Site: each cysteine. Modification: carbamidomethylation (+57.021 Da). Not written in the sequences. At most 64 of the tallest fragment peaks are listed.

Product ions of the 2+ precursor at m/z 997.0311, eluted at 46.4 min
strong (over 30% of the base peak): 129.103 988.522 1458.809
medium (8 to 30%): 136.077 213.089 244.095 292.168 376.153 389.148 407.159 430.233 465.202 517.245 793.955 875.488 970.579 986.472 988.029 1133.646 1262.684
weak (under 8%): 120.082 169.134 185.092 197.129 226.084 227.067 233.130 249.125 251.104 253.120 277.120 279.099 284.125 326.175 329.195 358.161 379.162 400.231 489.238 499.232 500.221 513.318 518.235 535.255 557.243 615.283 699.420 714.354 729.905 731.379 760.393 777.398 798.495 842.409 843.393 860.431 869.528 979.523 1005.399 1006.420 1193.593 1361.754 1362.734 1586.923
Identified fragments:
  136.08 imm(Y)
  169.13 internal PV-CO
  197.13 internal PV
  226.08 b2-H2O
  227.07 b2-NH3
  244.10 b2
  251.10 internal DY-CO
  279.10 internal DY
  292.17 internal YK
  326.18 internal PVE
  329.20 y3
  379.16 a3
  389.15 b3-H2O
  400.23 y4
  407.16 b3
  465.20 internal EYTA
  489.24 internal PVEY
  513.32 y5
  517.25 b4-H2O
  535.26 b4
  615.28 b5-NH3
  699.42 y7
  714.35 b6-NH3
  729.91 y14 2+
  731.38 b6
  793.96 y15 2+
  798.50 y8
  842.41 b7-H2O
  843.39 b7-NH3
  869.53 y9
  875.49 y16 2+
  970.58 y10
  988.03 prec-H2O 2+
  988.52 prec-NH3 2+
  1133.65 y11
  1262.68 y12
  1361.75 y13
  1458.81 y14
Possible sequences: {"QDYKPVEYTAVSVLAGPR": "near certain"}
PTMs: none
Elemental formula: C90H141N23O28
Matched intensity: 75%
Cleavages seen: 13 of 17
From protein: ADP-ribose pyrophosphatase, mitochondrial (NUDT9, Q9BW91)
Organism: Homo sapiens
Neutral mass: 1992.048 Da

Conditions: Taxon: Homo sapiens. Method used for fragmentation: HCD.